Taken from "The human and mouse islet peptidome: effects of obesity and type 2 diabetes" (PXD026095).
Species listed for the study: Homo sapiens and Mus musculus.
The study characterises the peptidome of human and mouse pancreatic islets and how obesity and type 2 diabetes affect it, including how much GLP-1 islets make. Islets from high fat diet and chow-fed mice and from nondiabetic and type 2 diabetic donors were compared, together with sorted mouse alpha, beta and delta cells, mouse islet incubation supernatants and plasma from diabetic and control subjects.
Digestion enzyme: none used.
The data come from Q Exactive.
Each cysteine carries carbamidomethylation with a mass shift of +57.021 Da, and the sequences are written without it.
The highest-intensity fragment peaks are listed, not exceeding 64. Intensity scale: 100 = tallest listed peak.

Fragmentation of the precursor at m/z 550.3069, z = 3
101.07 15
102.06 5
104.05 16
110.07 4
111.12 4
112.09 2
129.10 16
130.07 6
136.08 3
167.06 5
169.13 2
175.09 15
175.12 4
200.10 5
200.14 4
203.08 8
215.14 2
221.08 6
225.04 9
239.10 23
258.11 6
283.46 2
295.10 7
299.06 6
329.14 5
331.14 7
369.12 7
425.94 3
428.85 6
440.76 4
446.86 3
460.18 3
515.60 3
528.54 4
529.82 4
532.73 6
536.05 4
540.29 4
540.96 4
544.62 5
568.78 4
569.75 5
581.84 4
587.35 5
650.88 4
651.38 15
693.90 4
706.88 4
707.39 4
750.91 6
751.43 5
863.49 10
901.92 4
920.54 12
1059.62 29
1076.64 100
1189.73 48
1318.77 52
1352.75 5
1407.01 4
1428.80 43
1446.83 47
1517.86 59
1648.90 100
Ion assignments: 175.12 is y1 +R | 440.76 is y8^2 | 1076.64 is y10 +PV | 1189.73 is y11 +L | 1318.77 is y12 +E | 1446.83 is y13 +Q | 1517.86 is y14 +A | 203.08 is b2 +MA | 331.14 is b3 +Q | 460.18 is b4 +E | 540.29 is b10^2 | 863.49 is y8-17 | 1059.62 is y10-17 | 650.88 is y12-18^2 | 651.38 is y12-17^2 | 1428.80 is y13-18 | 750.91 is y14-17^2 | 175.09 is a2 | 544.62 is p-17^3 | 1648.90 is p | 200.10 is int(AQ) | 258.11 is int(QE) | 329.14 is int(AQE) | 102.06 is immonium E | 104.05 is immonium M | 112.09 is immonium R-17
Leading candidate: MAQELPVPGRARAPR
Posterior probability: 99%
Elemental formula: C70H121N25O19S
Calculated monoisotopic mass: 1647.8991 Da
Error: -0.2 ppm
Bonds covered: 8 of 14
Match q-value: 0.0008
Source protein: Receptor-type tyrosine-protein phosphatase-like N (Ptprn, Q60673)
Protein positions: 281-295
Organism: Mus musculus
Residues the ladder does not order: P6-V7, P8-R10, A11-P14